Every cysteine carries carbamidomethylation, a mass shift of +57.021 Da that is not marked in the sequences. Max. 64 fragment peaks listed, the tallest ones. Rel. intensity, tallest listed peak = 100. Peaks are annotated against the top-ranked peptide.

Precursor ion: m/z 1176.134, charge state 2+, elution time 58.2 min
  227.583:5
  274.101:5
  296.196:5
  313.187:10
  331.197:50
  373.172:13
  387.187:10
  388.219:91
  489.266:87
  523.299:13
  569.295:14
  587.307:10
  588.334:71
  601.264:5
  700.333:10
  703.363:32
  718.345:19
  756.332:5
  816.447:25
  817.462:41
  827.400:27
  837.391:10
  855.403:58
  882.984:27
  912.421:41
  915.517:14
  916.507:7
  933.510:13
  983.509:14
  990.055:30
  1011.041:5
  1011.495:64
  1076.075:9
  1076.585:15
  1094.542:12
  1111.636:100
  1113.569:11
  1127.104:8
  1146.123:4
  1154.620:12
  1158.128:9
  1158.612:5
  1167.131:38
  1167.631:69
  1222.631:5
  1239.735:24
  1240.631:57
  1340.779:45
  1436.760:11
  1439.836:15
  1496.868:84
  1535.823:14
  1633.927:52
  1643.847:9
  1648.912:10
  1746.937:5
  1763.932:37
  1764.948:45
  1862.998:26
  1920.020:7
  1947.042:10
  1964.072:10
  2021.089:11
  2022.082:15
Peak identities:
m/z 1111.64: y11
m/z 388.22: y4
m/z 489.27: y5
m/z 1496.87: y15
m/z 588.33: y6
m/z 1167.63: p-NH3++
m/z 1011.50: b10
m/z 855.40: b8
m/z 1240.63: b12
m/z 1633.93: y16
m/z 331.20: y3
m/z 1764.95: y17
m/z 1340.78: y13
m/z 817.46: y16++
m/z 912.42: b9
m/z 1167.13: p-H2O++
m/z 1763.93: b17
m/z 703.36: y7
m/z 990.06: y19++
m/z 882.98: y17++
m/z 1863.00: b18
m/z 816.45: y8
m/z 1239.74: y12
m/z 718.35: b7
m/z 2022.08: b20 isotope
m/z 1439.84: y14
m/z 1076.59: y21++ isotope
m/z 1535.82: b15
m/z 569.30: b6-H2O
m/z 915.52: y9
m/z 373.17: b4
m/z 933.51: y18++
m/z 1094.54: b11-H2O
m/z 1436.76: b14
m/z 2021.09: b20
m/z 700.33: b7-H2O
m/z 387.19: internal TGDL
m/z 1947.04: b19-NH3
m/z 837.39: b8-H2O
m/z 313.19: y3-H2O
m/z 587.31: b6
m/z 1648.91: b16
m/z 1964.07: b19
m/z 1076.08: y21++
m/z 1011.04: b20++
m/z 274.10: internal TGD
m/z 296.20: internal PVV
m/z 1222.63: b12-H2O
Best hit: VTGDLTMHGVTKPVVLDVTGPSK
Posterior probability: 99%
Mods: none; Calculated mass: 2350.2566 Da; Cleavages seen: 17 of 22; Source protein: YceI-like family protein (MXAN_5877, Q1D009); Species: Myxococcus xanthus; Precursor neutral mass: 2350.253 Da

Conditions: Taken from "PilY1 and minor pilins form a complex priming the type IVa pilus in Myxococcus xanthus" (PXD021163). The origin of the sample is Myxococcus xanthus DK 1622. Conditions of this sample: strain: DK1622 derivative. Protease for the digest: trypsin. Acquisition was done on Q Exactive.